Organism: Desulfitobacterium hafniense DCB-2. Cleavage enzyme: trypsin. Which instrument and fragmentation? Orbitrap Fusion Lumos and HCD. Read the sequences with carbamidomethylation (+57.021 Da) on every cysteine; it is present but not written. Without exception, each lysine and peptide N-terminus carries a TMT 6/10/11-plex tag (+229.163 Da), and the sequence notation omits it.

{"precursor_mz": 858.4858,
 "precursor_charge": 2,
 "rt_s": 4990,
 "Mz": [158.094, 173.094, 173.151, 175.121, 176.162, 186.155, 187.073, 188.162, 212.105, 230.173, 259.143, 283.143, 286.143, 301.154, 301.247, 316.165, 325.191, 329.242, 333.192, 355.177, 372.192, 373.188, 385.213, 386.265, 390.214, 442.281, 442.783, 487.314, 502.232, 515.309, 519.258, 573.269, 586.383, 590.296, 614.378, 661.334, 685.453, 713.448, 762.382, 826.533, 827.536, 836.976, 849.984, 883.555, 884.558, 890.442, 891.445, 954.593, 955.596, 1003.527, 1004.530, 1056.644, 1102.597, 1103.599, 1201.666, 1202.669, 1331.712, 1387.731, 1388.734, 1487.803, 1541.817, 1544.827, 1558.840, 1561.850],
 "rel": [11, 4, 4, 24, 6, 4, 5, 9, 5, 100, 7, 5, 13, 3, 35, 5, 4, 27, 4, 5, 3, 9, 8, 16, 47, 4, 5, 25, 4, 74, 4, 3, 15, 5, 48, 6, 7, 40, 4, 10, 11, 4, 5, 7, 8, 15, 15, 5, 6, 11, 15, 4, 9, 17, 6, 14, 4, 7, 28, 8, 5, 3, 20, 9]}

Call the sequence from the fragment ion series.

Taking the precursor at m/z 858.4858 with its charge of 2+, we get a neutral mass of 1714.957 Da.

Here is the y series, read from the C-terminus and starting from water plus a proton (19.018):
y1 175.121: +156.103 = R
y3 333.192: +158.071 = a gap that may be A + S, or G + T (this step gives no order)
y4 390.214: +57.022 = G
y5 519.258: +129.044 = E
y6 590.296: +71.038 = A
y7 661.334: +71.038 = A
y8 762.382: +101.048 = T
y 890.442: +128.060 = a gap that may be Q, or A + G (this step gives no order)
y 1003.527: +113.085 = L/I
y 1102.597: +99.070 = V
y 1201.666: +99.069 = V
y 1387.731: +186.065 = a gap that may be W, or A + D, or E + G (this step gives no order)
Spacing between the final y ion and MH+: 328.23 = V with the terminal +229.16

For the b series, read from the N-terminus and start from a proton (1.007):
b1 329.242: +328.235 = V with the terminal +229.16
b2 386.265: +57.023 = G
b3 515.309: +129.044 = E
b4 614.378: +99.069 = V
b5 713.448: +99.070 = V
b6 826.533: +113.085 = L/I
b7 883.555: +57.022 = G
b8 954.593: +71.038 = A

Combined: VGEVVLGATAAEG<gap 158.071>R. These steps give only the mass of each gap. L is written for L/I.

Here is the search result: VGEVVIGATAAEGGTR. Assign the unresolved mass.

GT accounts for the 158.071 gap (calc. 158.069).
The whole peptide comes to 1714.942 Da, against 1714.957 measured.

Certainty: confident
Fragment ions: 158.094 is y(1)-NH3 | 173.094 is internal AT | 175.121 is y(1) | 187.073 is internal GE | 230.173 is tag ion | 259.143 is y(2)-NH3 | 286.143 is internal GEV | 301.154 is internal GATA | 301.247 is a(1) | 316.165 is y(3)-NH3 | 329.242 is b(1) | 333.192 is y(3) | 373.188 is y(4)-NH3 | 385.213 is internal GEVV | 386.265 is b(2) | 390.214 is y(4) | 487.314 is a(3) | 502.232 is y(5)-NH3 | 515.309 is b(3) | 519.258 is y(5) | 573.269 is y(6)-NH3 | 586.383 is a(4) | 590.296 is y(6) | 614.378 is b(4) | 661.334 is y(7) | 685.453 is a(5) | 713.448 is b(5) | 762.382 is y(8) | 826.533 is b(6) | 827.536 is b(6) 13C | 883.555 is b(7) | 884.558 is b(7) 13C | 890.442 is y(10) | 891.445 is y(10) 13C | 954.593 is b(8) | 1003.527 is y(11) | 1102.597 is y(12) | 1201.666 is y(13) | 1387.731 is y(15)